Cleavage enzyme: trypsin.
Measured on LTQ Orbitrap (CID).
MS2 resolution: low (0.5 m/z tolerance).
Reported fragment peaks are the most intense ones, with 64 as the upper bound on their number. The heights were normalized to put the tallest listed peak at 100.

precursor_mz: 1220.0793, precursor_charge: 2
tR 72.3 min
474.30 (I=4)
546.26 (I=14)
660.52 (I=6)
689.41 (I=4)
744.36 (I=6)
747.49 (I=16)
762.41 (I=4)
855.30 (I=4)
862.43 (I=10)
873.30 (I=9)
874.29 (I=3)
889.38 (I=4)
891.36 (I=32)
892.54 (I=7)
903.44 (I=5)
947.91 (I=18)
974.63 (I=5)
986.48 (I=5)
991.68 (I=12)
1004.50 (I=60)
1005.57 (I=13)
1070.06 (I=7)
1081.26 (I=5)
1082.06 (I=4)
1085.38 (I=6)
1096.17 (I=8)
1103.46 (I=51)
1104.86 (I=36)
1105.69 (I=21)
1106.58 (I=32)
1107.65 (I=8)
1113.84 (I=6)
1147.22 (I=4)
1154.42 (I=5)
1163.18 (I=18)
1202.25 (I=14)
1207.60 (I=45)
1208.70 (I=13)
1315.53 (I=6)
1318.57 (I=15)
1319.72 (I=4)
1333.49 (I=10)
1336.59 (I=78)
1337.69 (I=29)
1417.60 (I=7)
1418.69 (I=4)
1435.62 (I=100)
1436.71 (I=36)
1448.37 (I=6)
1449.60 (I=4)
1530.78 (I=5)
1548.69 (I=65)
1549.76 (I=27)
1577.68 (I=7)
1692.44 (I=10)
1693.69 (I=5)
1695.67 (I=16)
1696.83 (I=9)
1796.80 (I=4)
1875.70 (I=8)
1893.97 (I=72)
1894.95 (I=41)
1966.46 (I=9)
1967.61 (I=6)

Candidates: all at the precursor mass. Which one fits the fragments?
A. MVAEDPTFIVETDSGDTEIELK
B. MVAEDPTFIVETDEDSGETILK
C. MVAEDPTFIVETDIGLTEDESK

B. Looking at matched b and y ions, we get 19 for A, 25 for B and 19 for C.

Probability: 99%
Annotation:
- 474.30: y4
- 546.26: b5
- 660.52: y6
- 744.36: b7
- 747.49: y7
- 862.43: y8
- 873.30: b8-H2O
- 874.29: b8-H2O isotope
- 891.36: b8
- 892.54: b8 isotope
- 947.91: y17²⁺
- 974.63: y9-NH3
- 986.48: b9-H2O
- 991.68: y9
- 1004.50: b9
- 1005.57: b9 isotope
- 1096.17: y20-H2O²⁺
- 1103.46: b10
- 1104.86: y20²⁺
- 1106.58: y10
- 1107.65: y10 isotope
- 1207.60: y11
- 1208.70: y11 isotope
- 1315.53: b12-H2O
- 1318.57: y12-H2O
- 1319.72: y12-H2O isotope
- 1336.59: y12
- 1337.69: y12 isotope
- 1417.60: y13-H2O
- 1435.62: y13
- 1436.71: y13 isotope
- 1530.78: y14-H2O
- 1548.69: y14
- 1549.76: y14 isotope
- 1577.68: b14
- 1695.67: y15
- 1696.83: y15 isotope
- 1796.80: y16
- 1893.97: y17
- 1894.95: y17 isotope